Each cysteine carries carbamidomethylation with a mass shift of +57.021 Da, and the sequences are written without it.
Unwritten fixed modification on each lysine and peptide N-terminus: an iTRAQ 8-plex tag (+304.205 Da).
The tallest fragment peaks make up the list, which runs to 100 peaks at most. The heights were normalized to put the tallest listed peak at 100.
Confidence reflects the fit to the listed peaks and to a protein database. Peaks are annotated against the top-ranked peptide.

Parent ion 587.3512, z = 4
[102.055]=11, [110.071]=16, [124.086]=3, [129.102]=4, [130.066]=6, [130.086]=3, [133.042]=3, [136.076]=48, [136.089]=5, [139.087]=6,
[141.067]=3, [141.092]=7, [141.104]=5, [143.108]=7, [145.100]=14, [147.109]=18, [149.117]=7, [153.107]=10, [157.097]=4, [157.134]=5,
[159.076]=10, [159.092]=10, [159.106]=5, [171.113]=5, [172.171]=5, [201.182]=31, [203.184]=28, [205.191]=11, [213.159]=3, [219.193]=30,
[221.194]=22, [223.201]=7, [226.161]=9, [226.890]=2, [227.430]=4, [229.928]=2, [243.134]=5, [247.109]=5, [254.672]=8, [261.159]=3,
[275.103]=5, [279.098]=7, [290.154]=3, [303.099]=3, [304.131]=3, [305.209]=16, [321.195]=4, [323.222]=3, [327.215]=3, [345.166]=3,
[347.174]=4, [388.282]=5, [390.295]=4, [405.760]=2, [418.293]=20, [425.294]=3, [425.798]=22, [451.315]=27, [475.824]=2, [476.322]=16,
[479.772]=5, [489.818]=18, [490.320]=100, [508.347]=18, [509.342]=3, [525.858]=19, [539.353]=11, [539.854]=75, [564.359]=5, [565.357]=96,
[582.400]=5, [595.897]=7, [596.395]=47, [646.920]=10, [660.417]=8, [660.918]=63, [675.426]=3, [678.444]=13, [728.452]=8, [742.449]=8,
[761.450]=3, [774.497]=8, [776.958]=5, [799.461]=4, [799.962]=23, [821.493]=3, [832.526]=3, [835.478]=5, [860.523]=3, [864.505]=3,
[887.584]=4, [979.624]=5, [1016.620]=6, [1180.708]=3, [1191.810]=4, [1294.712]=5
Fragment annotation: 102.06 is imm. E, 136.08 is imm. Y, 171.11 is int IG, 213.16 is int VL, 226.16 is y1(2+), 243.13 is int LE, 254.67 is y2(2+), 305.21 is cleaved tag, 390.30 is a1, 418.29 is b1, 425.80 is b2(2+), 451.32 is y1, 490.32 is b3(2+), 539.85 is b4(2+), 565.36 is y3, 596.40 is b5(2+), 660.92 is b6(2+), 678.44 is y4, 742.45 is b7(2+), 774.50 is int KEVL, 799.46 is b8(2+), 979.62 is b3
What it could be:
- LKEVLEYNAIGGK	strong
Modified residues: only the fixed ones | Elemental formula: C86[13C]21H180N25[15N]3O29 | Theoretical neutral mass: 2345.4087 Da | Matched intensity: 52% | Bond coverage: 12 of 12 | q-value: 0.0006 | Precursor neutral mass: 2345.376 Da | Residues the ladder does not order: none

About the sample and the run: Taxonomy: Capra hircus. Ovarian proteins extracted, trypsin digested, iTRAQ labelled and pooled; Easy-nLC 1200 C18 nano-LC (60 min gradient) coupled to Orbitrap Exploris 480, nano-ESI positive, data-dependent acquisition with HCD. Sample details: strain: Anhui white goat; material: ovary; itraq mix: prepubertal and pubertal ovaries. Proteolysis was carried out with trypsin.